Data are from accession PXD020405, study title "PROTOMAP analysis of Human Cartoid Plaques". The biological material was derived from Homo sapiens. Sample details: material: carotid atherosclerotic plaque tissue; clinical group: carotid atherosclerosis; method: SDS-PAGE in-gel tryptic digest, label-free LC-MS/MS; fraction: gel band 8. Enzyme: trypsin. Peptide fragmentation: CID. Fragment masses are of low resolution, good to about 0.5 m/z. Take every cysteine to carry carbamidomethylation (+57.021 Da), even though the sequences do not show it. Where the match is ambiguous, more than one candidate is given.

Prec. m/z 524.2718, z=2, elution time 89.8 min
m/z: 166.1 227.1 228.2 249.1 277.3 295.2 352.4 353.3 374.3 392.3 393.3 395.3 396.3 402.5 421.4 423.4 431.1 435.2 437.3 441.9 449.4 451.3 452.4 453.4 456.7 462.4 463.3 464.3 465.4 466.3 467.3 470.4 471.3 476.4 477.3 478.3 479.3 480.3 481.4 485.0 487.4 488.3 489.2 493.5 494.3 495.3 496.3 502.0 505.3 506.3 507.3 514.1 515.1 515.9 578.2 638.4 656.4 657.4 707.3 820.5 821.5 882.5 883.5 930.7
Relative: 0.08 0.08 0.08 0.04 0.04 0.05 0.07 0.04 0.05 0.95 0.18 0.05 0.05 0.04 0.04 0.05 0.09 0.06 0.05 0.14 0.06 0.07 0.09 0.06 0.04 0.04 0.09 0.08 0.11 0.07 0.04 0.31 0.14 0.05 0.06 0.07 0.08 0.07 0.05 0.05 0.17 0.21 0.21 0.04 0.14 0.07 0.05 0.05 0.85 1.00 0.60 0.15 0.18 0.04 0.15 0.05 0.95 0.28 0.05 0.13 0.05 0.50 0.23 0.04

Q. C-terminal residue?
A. Phenylalanine, i.e. F.

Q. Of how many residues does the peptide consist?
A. Residue count: 9.

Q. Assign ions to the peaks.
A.
y1: 166.1
y2: 295.2
y3: 392.3
y5: 578.2
y6: 707.3
y7: 820.5
b4: 470.4
b6: 656.4
b8: 882.5
b8^2+: 441.9
y2-H2O: 277.3
y3-H2O: 374.3
b4-H2O: 452.4
b6-H2O: 638.4
precursor-H2O^2+: 515.1
y3 isotope: 393.3
b6 isotope: 657.4
y7 isotope: 821.5
b8 isotope: 883.5

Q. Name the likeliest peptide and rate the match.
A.
1. VKIEGEPEF | 99%

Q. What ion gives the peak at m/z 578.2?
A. m/z 578.2 represents y5, namely the last 5 residues (GEPEF), charge 1+.